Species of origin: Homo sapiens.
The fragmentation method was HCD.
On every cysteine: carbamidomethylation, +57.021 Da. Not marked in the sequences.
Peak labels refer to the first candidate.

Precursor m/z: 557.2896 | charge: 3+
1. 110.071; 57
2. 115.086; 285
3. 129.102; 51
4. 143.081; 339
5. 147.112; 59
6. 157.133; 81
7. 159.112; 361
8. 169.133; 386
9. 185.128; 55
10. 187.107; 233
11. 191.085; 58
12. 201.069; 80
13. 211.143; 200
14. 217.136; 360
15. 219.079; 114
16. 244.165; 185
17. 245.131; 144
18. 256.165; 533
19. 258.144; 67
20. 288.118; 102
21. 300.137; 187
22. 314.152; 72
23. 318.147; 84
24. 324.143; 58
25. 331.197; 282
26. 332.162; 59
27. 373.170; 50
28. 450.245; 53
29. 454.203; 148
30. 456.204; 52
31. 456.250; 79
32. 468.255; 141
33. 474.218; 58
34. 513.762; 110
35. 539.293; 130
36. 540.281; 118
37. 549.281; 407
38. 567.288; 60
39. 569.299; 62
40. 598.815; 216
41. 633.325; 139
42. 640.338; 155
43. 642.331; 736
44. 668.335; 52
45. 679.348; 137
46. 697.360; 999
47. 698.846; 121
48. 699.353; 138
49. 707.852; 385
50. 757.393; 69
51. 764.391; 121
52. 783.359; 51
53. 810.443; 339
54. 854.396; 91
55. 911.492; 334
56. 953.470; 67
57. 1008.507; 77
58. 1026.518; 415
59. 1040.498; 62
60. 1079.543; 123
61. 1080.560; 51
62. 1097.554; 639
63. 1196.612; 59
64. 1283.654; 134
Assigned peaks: 147.112 -> y1, 244.165 -> y2, 331.197 -> y3, 468.255 -> y4, 539.293 -> y5, 640.338 -> y6, 697.360 -> y7, 810.443 -> y8, 911.492 -> y9, 456.250 -> y9^2, 1026.518 -> y10, 513.762 -> y10^2, 1097.554 -> y11, 549.281 -> y11^2, 1196.612 -> y12, 598.815 -> y12^2, 1283.654 -> y13, 642.331 -> y13^2, 707.852 -> y14^2, 764.391 -> y15^2, 143.081 -> b2, 256.165 -> b3, 129.102 -> y1-H2O, 450.245 -> y4-H2O, 679.348 -> y7-H2O, 1008.507 -> y10-H2O, 1079.543 -> y11-H2O, 540.281 -> y11-H2O^2, 633.325 -> y13-H2O^2, 698.846 -> y14-H2O^2, 115.086 -> a2, 157.133 -> int. AL-CO, 159.112 -> int. SV-CO, 185.128 -> int. AL, 187.107 -> int. SV, 191.085 -> int. MS-CO, 201.069 -> int. MS-H2O, 217.136 -> int. LM-CO, 219.079 -> int. MS, 245.131 -> int. LM, 258.144 -> int. SVA, 288.118 -> int. ADT, 300.137 -> int. MSV-H2O, 314.152 -> int. LMS-H2O, 318.147 -> int. MSV, 332.162 -> int. LMS, 373.170 -> int. SVAD, 110.071 -> immonium H, 699.353 -> y14-H2O^2 iso1
Proposed peptides:
1) AALMSVADTLGTAHSPK (0.99)
Mods: none
Elemental formula: C71H120N20O24S
Error: -2.1 ppm
Cleavages seen: 15 of 16
Source protein: Probable E3 ubiquitin-protein ligase IRF2BPL (IRF2BPL, Q9H1B7)
Protein's organism: Homo sapiens
Residues the ladder does not order: none